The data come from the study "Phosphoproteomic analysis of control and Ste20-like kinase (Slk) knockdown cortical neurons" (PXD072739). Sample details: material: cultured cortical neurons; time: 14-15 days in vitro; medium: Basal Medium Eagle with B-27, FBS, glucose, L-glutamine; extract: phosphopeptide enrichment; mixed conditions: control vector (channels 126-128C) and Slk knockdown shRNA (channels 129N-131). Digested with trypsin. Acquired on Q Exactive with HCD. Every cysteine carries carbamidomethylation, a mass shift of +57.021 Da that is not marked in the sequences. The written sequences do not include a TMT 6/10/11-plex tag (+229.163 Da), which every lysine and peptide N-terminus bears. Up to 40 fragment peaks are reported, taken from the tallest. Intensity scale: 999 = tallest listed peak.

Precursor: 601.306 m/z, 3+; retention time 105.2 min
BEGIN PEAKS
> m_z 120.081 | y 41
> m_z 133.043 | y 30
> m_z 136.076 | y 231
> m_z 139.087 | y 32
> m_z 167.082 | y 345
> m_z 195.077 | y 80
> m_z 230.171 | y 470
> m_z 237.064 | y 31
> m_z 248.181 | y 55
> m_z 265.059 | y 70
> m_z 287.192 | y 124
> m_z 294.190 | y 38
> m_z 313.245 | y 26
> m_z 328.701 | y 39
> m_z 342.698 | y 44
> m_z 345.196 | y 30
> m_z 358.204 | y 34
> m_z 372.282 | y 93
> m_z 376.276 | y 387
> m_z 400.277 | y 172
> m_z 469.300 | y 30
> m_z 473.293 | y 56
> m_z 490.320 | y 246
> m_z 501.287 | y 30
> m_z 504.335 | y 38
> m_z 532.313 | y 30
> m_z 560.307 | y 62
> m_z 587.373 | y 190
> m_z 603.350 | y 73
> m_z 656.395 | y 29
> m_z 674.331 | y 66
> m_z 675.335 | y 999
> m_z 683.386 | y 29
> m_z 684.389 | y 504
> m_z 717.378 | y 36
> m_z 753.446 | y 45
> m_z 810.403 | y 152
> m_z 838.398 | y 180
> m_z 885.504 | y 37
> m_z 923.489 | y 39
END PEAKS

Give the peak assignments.
| m/z | ion |
|---|---|
| 376.276 | y1 +K |
| 490.320 | y2 +N |
| 587.373 | y3 +P |
| 294.190 | y3++ |
| 287.192 | b1 +G |
| 400.277 | b2 +I |
| 560.307 | b3 +C |
| 675.335 | b4 +D |
| 838.398 | b5 +Y |
| 473.293 | y2-NH3 |
| 656.395 | y4-H3PO4 |
| 328.701 | y4-H3PO4++ |
| 753.446 | y5-H3PO4 |
| 372.282 | a2 |
| 532.313 | a3 |
| 810.403 | a5 |
| 237.064 | int. PS[Phospho]-CO |
| 265.059 | int. PS[Phospho] |
| 133.043 | immonium C(cam) |
| 136.076 | immonium Y |
| 230.171 | intact tag |

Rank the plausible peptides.
GICDYLPS[Phospho]PNK
ID confidence: 99%

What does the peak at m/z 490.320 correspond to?
m/z 490.320 = y2; the last 2 residues (NK), charge 1+.

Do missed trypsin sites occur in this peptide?
No missed cleavages.